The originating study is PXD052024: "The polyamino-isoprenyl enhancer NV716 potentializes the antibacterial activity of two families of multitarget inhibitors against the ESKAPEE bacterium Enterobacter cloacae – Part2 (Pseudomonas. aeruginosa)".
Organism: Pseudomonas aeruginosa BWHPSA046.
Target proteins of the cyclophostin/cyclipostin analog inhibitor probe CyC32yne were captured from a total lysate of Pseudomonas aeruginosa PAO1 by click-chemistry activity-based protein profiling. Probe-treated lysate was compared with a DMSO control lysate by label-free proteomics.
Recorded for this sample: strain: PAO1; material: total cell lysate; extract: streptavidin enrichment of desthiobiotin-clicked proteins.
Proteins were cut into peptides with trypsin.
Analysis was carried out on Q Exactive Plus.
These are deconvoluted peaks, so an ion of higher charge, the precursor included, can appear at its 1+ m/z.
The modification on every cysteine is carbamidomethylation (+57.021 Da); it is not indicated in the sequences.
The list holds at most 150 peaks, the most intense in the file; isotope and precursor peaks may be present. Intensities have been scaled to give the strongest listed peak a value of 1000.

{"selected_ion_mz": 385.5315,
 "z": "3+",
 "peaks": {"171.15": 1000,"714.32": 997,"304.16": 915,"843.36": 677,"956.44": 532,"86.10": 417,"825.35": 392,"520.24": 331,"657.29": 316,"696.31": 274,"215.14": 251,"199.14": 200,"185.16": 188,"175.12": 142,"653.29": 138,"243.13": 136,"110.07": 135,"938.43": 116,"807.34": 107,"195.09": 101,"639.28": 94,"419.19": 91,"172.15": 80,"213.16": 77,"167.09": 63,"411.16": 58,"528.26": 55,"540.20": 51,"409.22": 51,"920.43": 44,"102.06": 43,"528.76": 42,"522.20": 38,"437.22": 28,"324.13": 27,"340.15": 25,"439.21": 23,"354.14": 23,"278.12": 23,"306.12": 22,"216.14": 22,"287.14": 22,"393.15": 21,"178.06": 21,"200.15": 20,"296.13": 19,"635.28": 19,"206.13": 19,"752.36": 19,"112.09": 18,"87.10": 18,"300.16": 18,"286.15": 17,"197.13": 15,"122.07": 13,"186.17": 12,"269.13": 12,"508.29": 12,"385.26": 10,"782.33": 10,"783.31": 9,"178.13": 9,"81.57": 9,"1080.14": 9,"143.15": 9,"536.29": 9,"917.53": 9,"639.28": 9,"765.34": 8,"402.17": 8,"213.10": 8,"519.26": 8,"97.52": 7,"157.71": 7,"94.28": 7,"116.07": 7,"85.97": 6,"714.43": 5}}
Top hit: VVLEGHTDER (high)
PTMs: none
Chemical formula: C48H79N15O18
Monoisotopic mass: 1153.5728 Da
Precursor error: -0.1 ppm
Share of listed intensity explained: 91%
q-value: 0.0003
Protein: Peptidoglycan-associated lipoprotein (pal, Q9I4Z4)
Residues: 98-107
Observed mass: 1153.573 Da
Assignments:
* 171.15 = a2
* 714.32 = y6
* 304.16 = y2
* 843.36 = y7
* 956.44 = y8
* 86.10 = immonium L/I
* 825.35 = y7-18
* 520.24 = y4
* 657.29 = y5
* 696.31 = y6-18
* 215.14 = internal-LE-28
* 199.14 = b2
* 185.16 = internal-VL-28
* 175.12 = y1
* 243.13 = internal-LE
* 110.07 = immonium H
* 938.43 = y8-18
* 195.09 = internal-GH
* 639.28 = y5-18
* 419.19 = y3
* 172.15 = a2 13C
* 213.16 = internal-VL
* 167.09 = internal-GH-28
* 411.16 = internal-GHTD
* 528.26 = y9^2
* 102.06 = immonium E
* 437.22 = internal-LEGH
* 324.13 = internal-EGH
* 354.14 = internal-HTD
* 278.12 = internal-GHT-18
* 306.12 = internal-EGH-18
* 216.14 = internal-LE-28 13C
* 287.14 = y2-17
* 200.15 = b2 13C
* 296.13 = internal-GHT
* 112.09 = immonium R-17
* 87.10 = immonium L/I 13C
* 300.16 = internal-LEG
* 286.15 = y2-18
* 186.17 = internal-VL-28 13C
* 519.26 = y9-18^2